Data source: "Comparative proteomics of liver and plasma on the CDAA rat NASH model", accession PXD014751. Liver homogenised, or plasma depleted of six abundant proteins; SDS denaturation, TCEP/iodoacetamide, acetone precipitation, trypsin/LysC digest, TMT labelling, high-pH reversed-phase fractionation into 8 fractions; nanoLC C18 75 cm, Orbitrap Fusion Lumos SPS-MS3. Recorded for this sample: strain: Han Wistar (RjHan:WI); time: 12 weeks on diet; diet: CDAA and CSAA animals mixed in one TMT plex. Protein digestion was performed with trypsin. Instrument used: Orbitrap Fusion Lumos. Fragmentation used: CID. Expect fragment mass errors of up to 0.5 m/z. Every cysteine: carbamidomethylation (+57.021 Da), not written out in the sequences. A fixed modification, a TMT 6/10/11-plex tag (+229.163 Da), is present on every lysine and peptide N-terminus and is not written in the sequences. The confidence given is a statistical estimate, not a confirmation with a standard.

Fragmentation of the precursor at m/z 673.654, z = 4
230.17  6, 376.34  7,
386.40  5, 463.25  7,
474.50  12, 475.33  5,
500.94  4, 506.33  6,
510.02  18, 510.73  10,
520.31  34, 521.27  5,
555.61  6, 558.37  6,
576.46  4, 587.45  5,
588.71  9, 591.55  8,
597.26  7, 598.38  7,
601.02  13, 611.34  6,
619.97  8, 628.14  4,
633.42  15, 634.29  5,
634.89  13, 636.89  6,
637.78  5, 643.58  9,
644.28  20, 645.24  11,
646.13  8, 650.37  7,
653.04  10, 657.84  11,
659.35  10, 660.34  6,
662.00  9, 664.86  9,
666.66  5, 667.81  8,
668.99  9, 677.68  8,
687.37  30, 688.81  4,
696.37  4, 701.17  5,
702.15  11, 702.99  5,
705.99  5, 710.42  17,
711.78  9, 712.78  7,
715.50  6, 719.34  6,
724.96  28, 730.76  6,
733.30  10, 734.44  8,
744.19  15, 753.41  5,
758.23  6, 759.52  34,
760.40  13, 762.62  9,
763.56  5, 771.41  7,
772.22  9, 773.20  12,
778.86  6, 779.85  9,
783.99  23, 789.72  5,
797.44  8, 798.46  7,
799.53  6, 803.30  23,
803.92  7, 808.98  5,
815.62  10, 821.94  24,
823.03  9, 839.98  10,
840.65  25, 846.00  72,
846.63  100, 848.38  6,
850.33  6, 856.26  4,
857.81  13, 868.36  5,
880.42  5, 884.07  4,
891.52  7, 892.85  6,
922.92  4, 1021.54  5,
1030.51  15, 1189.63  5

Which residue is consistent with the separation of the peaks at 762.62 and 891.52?
Delta = 128.90; match: glutamate (E) (residue mass 129.04).

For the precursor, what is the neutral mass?
Neutral mass = 4 × (m/z − 1.00728) = 2690.587 Da.

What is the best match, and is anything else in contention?
LAKYNQILRIEEELGSK - near certain, 99%

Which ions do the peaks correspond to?
376.34 [y1 +K], 463.25 [y2 +S], 520.31 [y3 +G], 633.42 [y4 +L], 762.62 [y5 +E], 891.52 [y6 +E], 510.73 [y7(2+) +E], 783.99 [y16(3+)], 779.85 [b9(2+)], 644.28 [b12(3+) +IEE], 687.37 [b13(3+) +E], 724.96 [b14(3+) +L], 702.15 [y10(2+) or b8(2+)], 1030.51 [b13(2+) or b5-H2O], 521.27 [y3 iso1], 634.29 [y4 iso1], 763.56 [y5 iso1]

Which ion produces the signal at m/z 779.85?
m/z 779.85: b9(2+), the first 9 residues (LAKYNQILR), charge 2+.

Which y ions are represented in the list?
y1, y2, y3, y4, y5, y6, y7 and y16.

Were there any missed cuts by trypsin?
The sequence shows 2: after K3 and R9.

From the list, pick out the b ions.
b9, b12, b13 and b14.